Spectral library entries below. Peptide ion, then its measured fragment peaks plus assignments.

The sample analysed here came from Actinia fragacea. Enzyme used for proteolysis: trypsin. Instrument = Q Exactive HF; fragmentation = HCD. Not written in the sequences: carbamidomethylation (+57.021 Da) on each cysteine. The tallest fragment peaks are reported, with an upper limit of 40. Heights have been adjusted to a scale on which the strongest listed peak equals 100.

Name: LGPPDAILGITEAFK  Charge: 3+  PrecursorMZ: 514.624
120.080 42 F immonium
123.117 29
132.101 31
143.117 33 a2
171.112 36 b2
197.117 27
225.464 27
286.139 26
300.088 40
303.772 45
303.791 69
304.927 27
310.138 35 internal PPD
339.280 27
365.215 29 b4
482.868 26
494.260 66 y4
533.271 30 b6-H2O
551.279 81 b6
554.254 28
595.306 44 y5
664.363 57 b7
701.189 26
765.408 100 y7
978.070 25
1082.070 30
1155.344 29
1187.237 28
1288.390 31
How sure: high, 99%